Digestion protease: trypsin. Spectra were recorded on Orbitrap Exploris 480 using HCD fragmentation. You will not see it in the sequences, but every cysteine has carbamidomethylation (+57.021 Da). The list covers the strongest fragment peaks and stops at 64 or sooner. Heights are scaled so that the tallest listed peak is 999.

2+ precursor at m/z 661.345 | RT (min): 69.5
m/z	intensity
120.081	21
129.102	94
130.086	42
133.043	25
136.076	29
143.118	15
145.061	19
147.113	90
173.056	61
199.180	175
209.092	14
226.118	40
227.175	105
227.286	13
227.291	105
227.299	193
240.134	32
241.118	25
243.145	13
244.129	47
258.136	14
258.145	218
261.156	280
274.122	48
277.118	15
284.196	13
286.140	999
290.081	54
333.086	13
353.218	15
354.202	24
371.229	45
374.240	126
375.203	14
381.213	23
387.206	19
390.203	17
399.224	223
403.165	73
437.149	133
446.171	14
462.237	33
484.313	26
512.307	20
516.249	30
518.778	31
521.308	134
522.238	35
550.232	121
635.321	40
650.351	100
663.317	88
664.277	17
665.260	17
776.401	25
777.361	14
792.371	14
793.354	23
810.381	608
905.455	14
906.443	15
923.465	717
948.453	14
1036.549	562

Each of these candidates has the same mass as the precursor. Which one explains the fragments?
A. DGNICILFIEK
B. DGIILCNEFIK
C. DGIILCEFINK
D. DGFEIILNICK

Option C: DGIILCEFINK.

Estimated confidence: 0.99
Labelled peaks:
- y1, 147.113
- y2, 261.156
- y3, 374.240
- y4, 521.308
- y5, 650.351
- y6, 810.381
- y7, 923.465
- y7 2+, 462.237
- y8, 1036.549
- y8 2+, 518.778
- b2, 173.056
- b3, 286.140
- b4, 399.224
- b5, 512.307
- b8, 948.453
- y1-H2O, 129.102
- y1-NH3, 130.086
- y2-H2O, 243.145
- y2-NH3, 244.129
- y6-H2O, 792.371
- y6-NH3, 793.354
- y7-H2O, 905.455
- y7-NH3, 906.443
- b4-H2O, 381.213
- a2, 145.061
- a3, 258.145
- a4, 371.229
- a5, 484.313
- II-CO internal, 199.180
- II internal, 227.175
- LC internal, 274.122
- EF internal, 277.118
- GII internal, 284.196
- CE internal, 290.081
- FIN internal, 375.203
- ILC internal, 387.206
- EFI internal, 390.203
- LCE internal, 403.165
- CEF internal, 437.149
- ILCE internal, 516.249
- LCEF internal, 550.232
- imm F, 120.081
- imm C(cam), 133.043